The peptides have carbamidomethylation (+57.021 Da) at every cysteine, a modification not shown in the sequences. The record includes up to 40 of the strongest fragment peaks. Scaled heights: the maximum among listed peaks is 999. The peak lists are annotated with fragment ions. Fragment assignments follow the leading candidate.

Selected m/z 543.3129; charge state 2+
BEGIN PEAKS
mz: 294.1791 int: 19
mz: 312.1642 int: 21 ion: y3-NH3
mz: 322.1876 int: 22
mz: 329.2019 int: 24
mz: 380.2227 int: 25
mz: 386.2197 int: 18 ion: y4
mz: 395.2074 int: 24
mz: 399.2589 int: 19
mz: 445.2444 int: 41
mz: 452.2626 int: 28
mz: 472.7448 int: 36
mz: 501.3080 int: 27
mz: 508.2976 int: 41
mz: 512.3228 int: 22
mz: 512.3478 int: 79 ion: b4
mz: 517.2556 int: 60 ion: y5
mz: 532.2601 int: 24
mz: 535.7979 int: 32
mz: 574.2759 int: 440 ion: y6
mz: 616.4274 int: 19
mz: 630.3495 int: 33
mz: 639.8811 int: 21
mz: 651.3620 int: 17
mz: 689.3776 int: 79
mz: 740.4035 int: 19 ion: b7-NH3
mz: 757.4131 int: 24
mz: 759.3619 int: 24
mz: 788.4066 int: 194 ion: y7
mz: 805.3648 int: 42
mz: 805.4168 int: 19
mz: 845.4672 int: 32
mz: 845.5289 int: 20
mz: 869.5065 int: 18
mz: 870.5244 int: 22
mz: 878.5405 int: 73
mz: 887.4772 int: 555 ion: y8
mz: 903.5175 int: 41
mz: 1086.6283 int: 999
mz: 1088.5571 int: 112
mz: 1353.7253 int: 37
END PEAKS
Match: VVVK[+86.0368]GMGPGR, 90%
Molecular formula: C47H84N14O13S; Bond coverage: 5 of 9; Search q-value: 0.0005; Source protein: Small ribosomal subunit protein uS11m (Mrps11, Q9DCA2); Location: 146-155; Species: Mus musculus; Order not fixed by the main ion series: G7-R10

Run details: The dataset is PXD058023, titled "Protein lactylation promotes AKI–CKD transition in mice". The sample under study is from Mus musculus. Experimental condition: material: kidney. The peptides result from digestion with trypsin. Note that the instrument was timsTOF Pro. Multiply charged fragments may be listed at their singly charged m/z, since the data were charge-deconvoluted.